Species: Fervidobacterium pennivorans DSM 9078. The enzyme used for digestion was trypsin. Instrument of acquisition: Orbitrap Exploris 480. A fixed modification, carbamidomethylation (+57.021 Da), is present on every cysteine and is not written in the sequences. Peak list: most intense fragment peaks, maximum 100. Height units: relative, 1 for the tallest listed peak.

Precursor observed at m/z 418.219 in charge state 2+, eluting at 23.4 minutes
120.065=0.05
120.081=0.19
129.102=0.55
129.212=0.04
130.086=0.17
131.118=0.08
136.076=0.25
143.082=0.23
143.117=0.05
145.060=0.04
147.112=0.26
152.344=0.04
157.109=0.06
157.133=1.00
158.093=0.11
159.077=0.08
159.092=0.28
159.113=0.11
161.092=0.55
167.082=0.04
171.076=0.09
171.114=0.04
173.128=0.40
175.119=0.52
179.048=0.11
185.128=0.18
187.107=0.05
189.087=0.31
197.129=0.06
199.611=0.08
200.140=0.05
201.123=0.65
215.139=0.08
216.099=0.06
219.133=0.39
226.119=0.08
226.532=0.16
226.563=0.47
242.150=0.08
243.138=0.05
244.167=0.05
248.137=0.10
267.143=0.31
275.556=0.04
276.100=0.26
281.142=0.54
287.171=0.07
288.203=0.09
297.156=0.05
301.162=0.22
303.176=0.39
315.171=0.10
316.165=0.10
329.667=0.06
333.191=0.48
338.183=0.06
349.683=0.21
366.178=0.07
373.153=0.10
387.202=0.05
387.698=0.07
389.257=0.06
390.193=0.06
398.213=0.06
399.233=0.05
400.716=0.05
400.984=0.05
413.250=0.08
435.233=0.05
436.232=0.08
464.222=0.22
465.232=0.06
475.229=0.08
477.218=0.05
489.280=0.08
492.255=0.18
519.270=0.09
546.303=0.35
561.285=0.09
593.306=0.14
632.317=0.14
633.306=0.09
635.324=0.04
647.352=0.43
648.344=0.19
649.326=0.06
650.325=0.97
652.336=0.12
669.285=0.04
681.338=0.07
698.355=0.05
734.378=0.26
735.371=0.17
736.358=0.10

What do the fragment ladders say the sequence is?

The precursor m/z of 418.219 at charge 2+ translates to a neutral mass of 834.423 Da.

Reading the y ions from the C-terminus, with water plus a proton (19.018) as the start:
y1 147.112: +128.094 = K
y2 333.191: +186.079 = W
y? 489.280: +156.089 = perhaps R, or G + V (order unknown)
y? 546.303: +57.023 = G
y? 647.352: +101.049 = T
y? 734.378: +87.026 = S
Spacing between the final y ion and MH+: 101.05 = T

Together the steps give TSTG[gap 156.089]WK, with each open stretch written as its mass.

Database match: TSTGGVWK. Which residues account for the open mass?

GV accounts for the 156.089 gap (calc. 156.090).
Its calculated mass is 834.424 Da, and the precursor gives 834.423.

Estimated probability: 0.99
Marked peaks: 129.102 [y1-H2O]; 130.086 [y1-NH3]; 147.112 [y1]; 159.092 [imm(W)]; 161.092 [a2]; 171.076 [b2-H2O]; 189.087 [b2]; 216.099 [int. TGG]; 315.171 [y6-H2O++]; 316.165 [y2-NH3]; 333.191 [y2]; 489.280 [y4]; 546.303 [y5]; 647.352 [y6]; 734.378 [y7]